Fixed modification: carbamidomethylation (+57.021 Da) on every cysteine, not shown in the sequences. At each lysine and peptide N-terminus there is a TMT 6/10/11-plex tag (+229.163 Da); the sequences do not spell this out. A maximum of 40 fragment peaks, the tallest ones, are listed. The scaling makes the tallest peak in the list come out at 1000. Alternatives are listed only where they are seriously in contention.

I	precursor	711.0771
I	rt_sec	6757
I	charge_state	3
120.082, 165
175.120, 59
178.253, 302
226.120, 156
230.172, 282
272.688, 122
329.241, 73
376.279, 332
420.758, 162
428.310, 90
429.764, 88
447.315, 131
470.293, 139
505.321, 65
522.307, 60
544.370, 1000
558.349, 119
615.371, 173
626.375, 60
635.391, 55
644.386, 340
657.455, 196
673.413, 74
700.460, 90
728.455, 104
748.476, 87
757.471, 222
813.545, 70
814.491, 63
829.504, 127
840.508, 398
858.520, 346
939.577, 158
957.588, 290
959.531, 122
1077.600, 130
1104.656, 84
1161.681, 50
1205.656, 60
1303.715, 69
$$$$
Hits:
1. SIQGLTPQAEEILLAYR | fairly high
Formula: C93[13C]4H160N23[15N]O29; Precursor error: +9.7 ppm; Share of listed intensity explained: 20%; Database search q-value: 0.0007; Observed mass: 2130.209 Da; Order not shown by the fragments: S1-Q3, A9-E11, L14-Y16
Peaks accounted for:
y1 175.120
whole tag 230.172
y4 522.307
b3 558.349
b4 615.371
y5 635.391
a5 700.460
b5 728.455
y6 748.476
b6 829.504
y9 1077.600
y10 1205.656

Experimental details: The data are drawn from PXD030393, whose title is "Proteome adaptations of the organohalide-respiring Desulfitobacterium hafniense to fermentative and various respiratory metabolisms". The sample under study is from Desulfitobacterium hafniense DCB-2. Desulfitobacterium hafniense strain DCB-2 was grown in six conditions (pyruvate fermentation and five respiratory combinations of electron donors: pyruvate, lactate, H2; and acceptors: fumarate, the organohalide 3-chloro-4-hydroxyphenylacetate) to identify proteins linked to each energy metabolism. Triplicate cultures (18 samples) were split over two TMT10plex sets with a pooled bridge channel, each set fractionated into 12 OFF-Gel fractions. Conditions of this sample: strain: DCB-2; material: cells; extract: OFF-Gel peptide fraction; fraction: 02. Digestion: trypsin. Acquired on Orbitrap Fusion Lumos with HCD.